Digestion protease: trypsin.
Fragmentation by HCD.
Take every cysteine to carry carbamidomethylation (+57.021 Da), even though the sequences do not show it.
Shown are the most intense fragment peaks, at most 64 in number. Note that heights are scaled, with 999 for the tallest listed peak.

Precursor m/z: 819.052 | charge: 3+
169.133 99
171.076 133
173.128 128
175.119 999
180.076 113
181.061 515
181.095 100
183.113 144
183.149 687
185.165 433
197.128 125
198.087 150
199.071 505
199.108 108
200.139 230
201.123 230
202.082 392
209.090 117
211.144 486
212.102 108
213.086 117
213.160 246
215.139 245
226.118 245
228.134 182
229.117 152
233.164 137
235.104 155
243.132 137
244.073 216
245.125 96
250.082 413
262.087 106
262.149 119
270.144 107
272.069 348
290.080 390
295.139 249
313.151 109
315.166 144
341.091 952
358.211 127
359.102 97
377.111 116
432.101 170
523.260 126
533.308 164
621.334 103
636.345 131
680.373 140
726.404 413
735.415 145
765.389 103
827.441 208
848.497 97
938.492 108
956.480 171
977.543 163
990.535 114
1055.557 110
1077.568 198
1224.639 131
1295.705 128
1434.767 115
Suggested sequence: (-17.03)-QCCESNLEPLFSGYIETLRR
Confidence: 90%
Chemical formula: C105H163N29O35S2 | Monoisotopic mass: 2454.1308 Da | Explained intensity: 20% | Precursor neutral mass: 2454.134 Da
Peak identities:
169.133 99 unknown
171.076 133 unknown
173.128 128 unknown
175.119 999 y1
180.076 113 unknown
181.061 515 unknown
181.095 100 unknown
183.113 144 unknown
183.149 687 unknown
185.165 433 unknown
197.128 125 unknown
198.087 150 unknown
199.071 505 unknown
199.108 108 unknown
200.139 230 unknown
201.123 230 unknown
202.082 392 unknown
209.090 117 unknown
211.144 486 unknown
212.102 108 unknown
213.086 117 unknown
213.160 246 unknown
215.139 245 unknown
226.118 245 unknown
228.134 182 unknown
229.117 152 unknown
233.164 137 unknown
235.104 155 unknown
243.132 137 unknown
244.073 216 a2
245.125 96 unknown
250.082 413 unknown
262.087 106 unknown
262.149 119 unknown
270.144 107 unknown
272.069 348 b2
290.080 390 unknown
295.139 249 unknown
313.151 109 unknown
315.166 144 unknown
341.091 952 unknown
358.211 127 unknown
359.102 97 unknown
377.111 116 unknown
432.101 170 b3
523.260 126 unknown
533.308 164 unknown
621.334 103 y10^2
636.345 131 unknown
680.373 140 unknown
726.404 413 y12^2
735.415 145 unknown
765.389 103 unknown
827.441 208 unknown
848.497 97 unknown
938.492 108 unknown
956.480 171 unknown
977.543 163 unknown
990.535 114 y8-17
1055.557 110 unknown
1077.568 198 y9-17
1224.639 131 y10-17
1295.705 128 unknown
1434.767 115 y12-17